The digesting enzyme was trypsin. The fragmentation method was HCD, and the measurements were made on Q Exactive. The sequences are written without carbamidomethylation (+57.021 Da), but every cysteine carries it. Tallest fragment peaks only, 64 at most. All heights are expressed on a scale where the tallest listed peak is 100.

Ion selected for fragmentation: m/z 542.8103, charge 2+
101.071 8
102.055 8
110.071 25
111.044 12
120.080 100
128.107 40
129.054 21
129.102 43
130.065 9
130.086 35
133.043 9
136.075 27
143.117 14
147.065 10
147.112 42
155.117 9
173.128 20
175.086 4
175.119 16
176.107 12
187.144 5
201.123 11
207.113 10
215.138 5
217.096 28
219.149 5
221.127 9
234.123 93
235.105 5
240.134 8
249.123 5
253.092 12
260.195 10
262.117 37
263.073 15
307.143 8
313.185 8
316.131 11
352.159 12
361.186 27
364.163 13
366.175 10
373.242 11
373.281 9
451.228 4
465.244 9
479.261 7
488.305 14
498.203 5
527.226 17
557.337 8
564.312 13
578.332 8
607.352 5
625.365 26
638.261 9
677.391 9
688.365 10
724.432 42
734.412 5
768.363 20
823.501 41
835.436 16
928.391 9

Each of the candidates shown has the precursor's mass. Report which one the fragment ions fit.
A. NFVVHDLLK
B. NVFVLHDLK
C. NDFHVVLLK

A
The b and y ions that match come to 10 for A, 6 for B and 4 for C.

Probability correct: 99%
Assignments: 147.112 is y1 | 260.195 is y2 | 373.281 is y3 | 488.305 is y4 | 625.365 is y5 | 313.185 is y5²⁺ | 724.432 is y6 | 823.501 is y7 | 262.117 is b2 | 361.186 is b3 | 129.102 is y1-H2O | 130.086 is y1-NH3 | 607.352 is y5-H2O | 234.123 is a2 | 253.092 is internal-HD | 352.159 is internal-VHD | 366.175 is internal-HDL | 451.228 is internal-VVHD | 465.244 is internal-VHDL | 479.261 is internal-HDLL | 110.071 is immonium H | 120.080 is immonium F